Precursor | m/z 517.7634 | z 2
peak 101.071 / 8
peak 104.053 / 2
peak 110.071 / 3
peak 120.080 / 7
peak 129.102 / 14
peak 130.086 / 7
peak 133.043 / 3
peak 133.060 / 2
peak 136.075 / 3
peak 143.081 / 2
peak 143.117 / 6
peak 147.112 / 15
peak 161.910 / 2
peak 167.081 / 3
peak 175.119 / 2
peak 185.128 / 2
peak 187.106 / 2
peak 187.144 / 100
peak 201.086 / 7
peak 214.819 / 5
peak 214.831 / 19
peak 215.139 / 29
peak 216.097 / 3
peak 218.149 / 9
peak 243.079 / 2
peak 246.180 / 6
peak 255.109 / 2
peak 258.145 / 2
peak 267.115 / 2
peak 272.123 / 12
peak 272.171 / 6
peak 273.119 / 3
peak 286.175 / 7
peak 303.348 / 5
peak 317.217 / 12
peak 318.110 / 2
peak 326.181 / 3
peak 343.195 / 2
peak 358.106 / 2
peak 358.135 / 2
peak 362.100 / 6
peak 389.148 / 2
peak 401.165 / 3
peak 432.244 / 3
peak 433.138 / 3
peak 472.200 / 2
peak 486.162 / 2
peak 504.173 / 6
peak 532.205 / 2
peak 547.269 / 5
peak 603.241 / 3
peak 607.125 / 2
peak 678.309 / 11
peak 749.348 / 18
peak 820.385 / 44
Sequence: TLAAMDDVAK (confident)
Elemental formula: C43H75N11O16S
Calculated mass: 1033.5114 Da
Error: +0.8 ppm
Bonds covered: 8 of 9
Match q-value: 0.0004
Order not shown by the fragments: T1-L2
Ions assigned:
- M immonium, 104.053
- y1-H2O, 129.102
- y1-NH3, 130.086
- int AA, 143.081
- y1, 147.112
- int LA, 185.128
- a2, 187.144
- b2, 215.139
- y2, 218.149
- b3, 286.175
- y3, 317.217
- int AMD, 318.110
- int MDD, 362.100
- int AAMD, 389.148
- int DDVA, 401.165
- y4, 432.244
- int AMDD, 433.138
- y5, 547.269
- y6, 678.309
- y7, 749.348
- y8, 820.385

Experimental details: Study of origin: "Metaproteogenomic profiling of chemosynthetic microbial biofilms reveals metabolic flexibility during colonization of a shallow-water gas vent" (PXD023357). The sample: organism: microbial mat metagenome (Epsilon- and Gammaproteobacteria); material: filamentous microbial biofilm; setting: shallow-water marine gas vent, about 3 m depth; extract: total protein, Laemmli buffer and urea, in-gel trypsin digest; method: label-free nanoLC-MS/MS, C18, Q Exactive HF, data-dependent acquisition. Cleavage enzyme: trypsin.